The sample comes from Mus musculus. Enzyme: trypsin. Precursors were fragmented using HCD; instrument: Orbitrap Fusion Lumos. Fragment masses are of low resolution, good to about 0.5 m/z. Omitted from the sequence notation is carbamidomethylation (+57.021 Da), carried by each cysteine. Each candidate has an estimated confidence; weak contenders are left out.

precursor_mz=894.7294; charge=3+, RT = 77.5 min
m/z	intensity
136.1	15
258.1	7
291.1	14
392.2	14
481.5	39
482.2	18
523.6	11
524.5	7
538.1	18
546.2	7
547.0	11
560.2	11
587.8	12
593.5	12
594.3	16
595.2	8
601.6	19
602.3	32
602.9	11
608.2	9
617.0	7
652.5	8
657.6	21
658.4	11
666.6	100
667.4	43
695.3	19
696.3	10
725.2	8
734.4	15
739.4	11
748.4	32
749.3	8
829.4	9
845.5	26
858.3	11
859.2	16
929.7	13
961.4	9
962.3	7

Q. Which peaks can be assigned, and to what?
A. 666.6: b11^2+; 481.5: b8^2+; 602.3: b10^2+; 695.3: y7; 594.3: y6; 136.1: imm Y; 392.2: y4; 291.1: y3; 858.3: y8; 696.3: y7 13C; 608.2: b5; 829.4: b7-NH3; 961.4: b8

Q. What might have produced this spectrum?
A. INNHEHTDIQEYIGCYTSDTSGK (0.99)

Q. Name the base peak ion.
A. m/z 666.6 is b11^2+: the first 11 residues (INNHEHTDIQE), charge 2+.

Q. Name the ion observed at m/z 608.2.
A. m/z: 608.2 | Ion: b5 | Description: the first 5 residues (INNHE), charge 1+

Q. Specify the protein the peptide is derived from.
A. Midasin (Mdn1, A2ANY6), residues 1104 to 1126.

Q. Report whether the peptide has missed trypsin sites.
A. Zero missed sites.